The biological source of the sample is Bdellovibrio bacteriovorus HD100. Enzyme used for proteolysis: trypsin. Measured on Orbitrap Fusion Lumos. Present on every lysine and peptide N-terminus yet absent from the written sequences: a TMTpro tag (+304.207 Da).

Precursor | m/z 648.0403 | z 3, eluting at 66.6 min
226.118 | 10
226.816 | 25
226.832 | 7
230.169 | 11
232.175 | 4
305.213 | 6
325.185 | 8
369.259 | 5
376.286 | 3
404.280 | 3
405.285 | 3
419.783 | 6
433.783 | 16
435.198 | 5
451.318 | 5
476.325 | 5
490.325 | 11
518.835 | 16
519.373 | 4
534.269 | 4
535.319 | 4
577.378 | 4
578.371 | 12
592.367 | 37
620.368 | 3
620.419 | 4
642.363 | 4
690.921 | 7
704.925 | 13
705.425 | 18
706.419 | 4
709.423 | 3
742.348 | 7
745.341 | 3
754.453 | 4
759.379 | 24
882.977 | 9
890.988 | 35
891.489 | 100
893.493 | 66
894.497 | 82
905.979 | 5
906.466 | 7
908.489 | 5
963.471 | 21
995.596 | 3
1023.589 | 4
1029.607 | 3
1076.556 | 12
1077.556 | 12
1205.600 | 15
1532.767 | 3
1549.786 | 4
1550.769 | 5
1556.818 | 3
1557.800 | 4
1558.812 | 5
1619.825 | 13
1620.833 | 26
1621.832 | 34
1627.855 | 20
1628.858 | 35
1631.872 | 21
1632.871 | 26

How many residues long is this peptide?
Peptide length = 11 residues.

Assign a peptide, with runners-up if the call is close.
KEIGFPQVMER - 99%

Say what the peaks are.
305.213 -> intact tag, 325.185 -> int PQV, 369.259 -> b1²⁺, 433.783 -> b2²⁺, 435.198 -> y3, 490.325 -> b3²⁺, 518.835 -> b4²⁺, 534.269 -> y4, 592.367 -> b5²⁺, 642.363 -> p-NH3³⁺, 704.925 -> b7²⁺, 705.425 -> b7²⁺ M+1, 742.348 -> y6-NH3, 754.453 -> b8²⁺, 759.379 -> y6, 963.471 -> y8, 1076.556 -> y9, 1077.556 -> y9 M+1, 1205.600 -> y10

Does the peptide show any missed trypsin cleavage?
1 missed: after K1.

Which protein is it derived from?
Glucose-6-phosphate isomerase (pgi, Q6MPU9), residues 33 to 43.

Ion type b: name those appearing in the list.
b1, b2, b3, b4, b5, b7 and b8.